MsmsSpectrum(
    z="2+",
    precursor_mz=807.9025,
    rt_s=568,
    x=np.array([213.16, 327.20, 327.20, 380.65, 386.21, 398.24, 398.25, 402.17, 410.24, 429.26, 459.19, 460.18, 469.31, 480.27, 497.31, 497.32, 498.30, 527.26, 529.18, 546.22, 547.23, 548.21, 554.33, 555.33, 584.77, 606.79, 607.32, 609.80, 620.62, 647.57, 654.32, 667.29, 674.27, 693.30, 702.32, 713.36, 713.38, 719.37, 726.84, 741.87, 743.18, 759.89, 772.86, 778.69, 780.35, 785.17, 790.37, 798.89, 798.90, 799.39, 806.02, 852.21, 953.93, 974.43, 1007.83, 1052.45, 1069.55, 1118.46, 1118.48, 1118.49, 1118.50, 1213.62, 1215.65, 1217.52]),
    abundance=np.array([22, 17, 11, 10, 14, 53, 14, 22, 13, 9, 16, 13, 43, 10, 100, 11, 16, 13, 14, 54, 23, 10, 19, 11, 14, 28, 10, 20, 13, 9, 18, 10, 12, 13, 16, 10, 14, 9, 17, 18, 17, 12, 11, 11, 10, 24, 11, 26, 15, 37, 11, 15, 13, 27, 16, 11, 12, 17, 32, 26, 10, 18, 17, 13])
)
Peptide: LVNAVGSGRSQSGPNGD
Certainty: strong
Modified residues: none; Formula: C64H107N23O26; Calculated monoisotopic mass: 1613.7758 Da; Matched intensity: 43%; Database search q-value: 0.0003; Precursor neutral mass: 1613.790 Da; Order taken from the database: L1-N3, G8-S10, P14-D17
Fragment ions:
402.17,y4
459.19,y5
546.22,y6
674.27,y7
974.43,y10
1118.48,y12
327.20,b3
398.24,b4
497.31,b5
554.33,b6
1213.62,b13
607.32,b13 2+
529.18,y6-NH3
693.30,y15-NH3 2+
469.31,a5
798.89,p-H2O 2+
799.39,p-NH3 2+

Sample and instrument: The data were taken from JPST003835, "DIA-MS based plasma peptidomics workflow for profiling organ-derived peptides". The biological material was derived from Mus musculus. The peptides under study were measured in the absence of a protease digestion step. Source instrument: timsTOF HT.